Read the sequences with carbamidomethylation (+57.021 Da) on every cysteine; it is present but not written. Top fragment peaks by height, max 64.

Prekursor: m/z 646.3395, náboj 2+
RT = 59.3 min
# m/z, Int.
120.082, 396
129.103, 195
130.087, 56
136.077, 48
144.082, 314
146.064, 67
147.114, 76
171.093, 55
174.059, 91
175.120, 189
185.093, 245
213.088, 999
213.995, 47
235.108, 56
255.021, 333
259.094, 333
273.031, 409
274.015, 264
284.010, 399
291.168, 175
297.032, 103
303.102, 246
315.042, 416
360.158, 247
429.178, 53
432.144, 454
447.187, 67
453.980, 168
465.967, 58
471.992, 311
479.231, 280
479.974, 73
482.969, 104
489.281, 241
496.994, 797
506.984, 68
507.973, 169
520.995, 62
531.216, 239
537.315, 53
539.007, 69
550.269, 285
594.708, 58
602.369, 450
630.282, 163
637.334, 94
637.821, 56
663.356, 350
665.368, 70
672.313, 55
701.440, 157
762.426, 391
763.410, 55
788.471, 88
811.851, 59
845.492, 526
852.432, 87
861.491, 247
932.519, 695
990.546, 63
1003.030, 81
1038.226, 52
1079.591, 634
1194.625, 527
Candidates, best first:
  PDFSGSVISNIR (99%)
Elemental formula: C56H90N16O19 | Precursor mass error: +5.9 ppm | Explained intensity: 40% | Protein match: Probable methyltransferase-like protein 25 (METTL25, Q8N6Q8) | Taxon: Homo sapiens | Precursor neutral mass: 1290.664 Da | Order taken from the database: S9-I11
Ions assigned: 213.088 = b2; 932.519 = y9; 1079.591 = y10; 1194.625 = y11; 845.492 = y8; 602.369 = y5; 120.082 = F immonium; 360.158 = b3; 185.093 = a2; 489.281 = y4; 175.120 = y1; 701.440 = y6; 637.334 = prec-18^2+; 788.471 = y7; 447.187 = b4; 637.821 = prec-17^2+; 672.313 = b7-18; 429.178 = b4-18

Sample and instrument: Origin (species): Homo sapiens. For these spectra the fragmentation method was HCD.